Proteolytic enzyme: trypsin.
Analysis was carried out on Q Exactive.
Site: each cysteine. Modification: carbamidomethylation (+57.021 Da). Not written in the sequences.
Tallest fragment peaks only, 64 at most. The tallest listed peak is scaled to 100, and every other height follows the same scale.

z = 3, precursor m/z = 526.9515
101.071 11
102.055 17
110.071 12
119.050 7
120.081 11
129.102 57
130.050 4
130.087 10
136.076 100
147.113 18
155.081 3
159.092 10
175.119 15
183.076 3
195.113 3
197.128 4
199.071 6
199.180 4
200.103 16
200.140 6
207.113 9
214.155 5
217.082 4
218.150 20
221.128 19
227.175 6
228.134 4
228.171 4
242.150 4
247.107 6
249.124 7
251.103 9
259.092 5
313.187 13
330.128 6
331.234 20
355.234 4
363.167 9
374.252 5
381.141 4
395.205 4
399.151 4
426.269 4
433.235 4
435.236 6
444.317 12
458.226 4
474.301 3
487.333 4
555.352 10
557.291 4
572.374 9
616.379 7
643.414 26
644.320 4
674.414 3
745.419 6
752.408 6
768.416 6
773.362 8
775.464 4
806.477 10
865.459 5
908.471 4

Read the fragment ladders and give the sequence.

In neutral form, the 3+ precursor at m/z 526.9515 has a mass of 1577.833 Da.

y series, reading in from the C-terminus, initial value water plus a proton (19.018):
y1 147.113: +128.095 = K
y2 218.150: +71.037 = A
y3 331.234: +113.084 = L/I
y4 444.317: +113.083 = L/I
y5 572.374: +128.057 = Q
y6 643.414: +71.040 = A
y7 806.477: +163.063 = Y
Between the last y ion and the whole peptide (MH+): 772.36 = residues left unassigned

Beginning at a proton (1.007), read the b ions from the N-terminus:
b2 228.171: +227.164 = a gap that could be K + V
b 557.291: +329.120 = residues left unassigned
b 644.320: +87.029 = S
b 773.362: +129.042 = E

Combined: {227.164}{329.120}SEYAQLLAK. These steps give only the mass of each gap. Leu and Ile weigh the same, so both are written L.

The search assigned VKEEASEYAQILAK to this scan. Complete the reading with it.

Gap 227.164 -> VK (227.163)
Gap 329.120 -> EEA (329.122)
Total: 1577.830 Da calculated, 1577.833 Da from the precursor.

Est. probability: 99%
Assignments: 101.071 imm(Q), 102.055 imm(E), 129.102 y1-18, 130.087 y1-17, 136.076 imm(Y), 147.113 y1, 200.140 y2-18, 218.150 y2, 228.171 b2, 313.187 internal AQI, 330.128 internal EEA, 331.234 y3, 355.234 internal QIL, 363.167 internal YAQ, 426.269 internal AQIL, 444.317 y4, 458.226 internal KEEA, 555.352 y5-17, 557.291 b5, 572.374 y5, 643.414 y6, 644.320 b6, 773.362 b7, 806.477 y7